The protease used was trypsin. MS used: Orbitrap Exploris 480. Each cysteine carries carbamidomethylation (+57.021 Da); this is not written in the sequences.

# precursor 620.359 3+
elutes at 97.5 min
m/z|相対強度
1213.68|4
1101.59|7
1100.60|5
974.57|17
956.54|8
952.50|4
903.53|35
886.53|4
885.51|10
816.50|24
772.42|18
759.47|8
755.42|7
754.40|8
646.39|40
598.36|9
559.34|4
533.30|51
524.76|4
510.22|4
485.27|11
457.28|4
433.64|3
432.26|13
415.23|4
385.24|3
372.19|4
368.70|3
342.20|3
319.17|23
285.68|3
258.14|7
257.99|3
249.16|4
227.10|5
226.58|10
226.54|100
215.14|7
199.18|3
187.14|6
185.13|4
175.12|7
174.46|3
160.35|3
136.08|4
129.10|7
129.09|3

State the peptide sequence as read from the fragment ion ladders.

A precursor at m/z 620.359 with charge 3+ means a neutral mass of 1858.055 Da.

y series, read from the C-terminus, starting from water plus a proton (19.018):
y1 175.12: +156.10 = R
y3 319.17: +144.05 = a mass that would fit G + S
y4 432.26: +113.09 = L/I
y5 533.30: +101.04 = T
y6 646.39: +113.09 = L/I
y7 759.47: +113.08 = L/I
y8 816.50: +57.03 = G
y9 903.53: +87.03 = S
y10 974.57: +71.04 = A
Step from the last y ion to MH+: 884.49 = a gap of unknown composition

From a start of one proton (1.007), the b ions read from the N-terminal end:
b? 372.19: +371.18 = a gap of unknown composition
b? 485.27: +113.08 = L/I
b? 598.36: +113.09 = L/I
b? 772.42: +174.06 = maybe S + S
b? 885.51: +113.09 = L/I
b? 956.54: +71.03 = A
b? 1100.60: +144.06 = a mass that would fit G + S
b? 1213.68: +113.08 = L/I

These steps get as far as {371.18}LL{174.06}LASGLLTL{144.05}R, leaving the gaps open. I and L are not distinguished.

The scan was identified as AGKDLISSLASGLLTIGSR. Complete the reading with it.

371.18: AGKD, 371.180 by calculation
174.06: SS, 174.064 by calculation
144.05: GS, 144.053 by calculation
Its calculated mass is 1858.052 Da, and the precursor gives 1858.055.

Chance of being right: 0.99
Assigned peaks:
  175.12 y_1
  185.13 int LA
  187.14 int LT-28
  215.14 int LT
  258.14 int SGL
  319.17 y_3
  342.20 int DLI
  372.19 b_4
  385.24 int GLLT
  415.23 y_4-17
  432.26 y_4
  457.28 a_5
  485.27 b_5
  533.30 y_5
  598.36 b_6
  646.39 y_6
  754.40 b_8-18
  759.47 y_7
  772.42 b_8
  816.50 y_8
  885.51 b_9
  903.53 y_9
  956.54 b_10
  974.57 y_10
  1100.60 b_12
  1213.68 b_13